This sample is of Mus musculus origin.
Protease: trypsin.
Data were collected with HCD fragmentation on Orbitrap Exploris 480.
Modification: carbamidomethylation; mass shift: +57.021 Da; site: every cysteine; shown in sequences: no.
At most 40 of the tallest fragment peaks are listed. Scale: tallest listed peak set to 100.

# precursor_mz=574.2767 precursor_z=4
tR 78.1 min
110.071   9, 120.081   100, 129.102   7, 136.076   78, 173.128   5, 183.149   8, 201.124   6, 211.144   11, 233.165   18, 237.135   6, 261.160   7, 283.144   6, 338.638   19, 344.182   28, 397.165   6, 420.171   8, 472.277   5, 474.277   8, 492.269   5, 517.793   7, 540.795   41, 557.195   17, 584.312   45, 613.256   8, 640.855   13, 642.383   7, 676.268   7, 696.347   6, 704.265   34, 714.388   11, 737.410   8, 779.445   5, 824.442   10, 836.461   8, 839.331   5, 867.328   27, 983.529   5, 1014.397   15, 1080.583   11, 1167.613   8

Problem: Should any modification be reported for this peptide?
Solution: No reportable modification.

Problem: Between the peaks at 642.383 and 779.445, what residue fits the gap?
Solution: The gap is 137.062, which matches histidine (H), residue mass 137.059.

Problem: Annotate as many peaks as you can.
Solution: imm. F at 120.081, imm. Y at 136.076, y11 2+ at 584.312, y10 2+ at 540.795, b5 at 704.265, y3 at 344.182, b6 at 867.328, internal-FI-CO at 233.165, b4 at 557.195, b7 at 1014.397, y12 2+ at 640.855, y13 2+ at 714.388, internal-PL at 211.144, y10 at 1080.583, imm. H at 110.071, y8 at 836.461, internal-PL-CO at 183.149, y11 at 1167.613, a5 at 676.268, y6 at 642.383, internal-FI at 261.160, b3 at 397.165, b2 at 237.135, internal-IS at 201.124, a6 at 839.331, y9 at 983.529, y4 at 472.277, y7 at 779.445, y9 2+ at 492.269, internal-IS-CO at 173.128

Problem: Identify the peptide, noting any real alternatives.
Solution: VHCCFYFISPFGHGLKPLD 0.99

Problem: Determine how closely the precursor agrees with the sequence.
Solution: The error is -1.5 ppm relative to the theoretical m/z of 574.2776.

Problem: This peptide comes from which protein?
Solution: Septin-2 (Septin2, P42208), residues 146 to 164.

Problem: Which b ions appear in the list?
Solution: b2, b3, b4, b5, b6 and b7.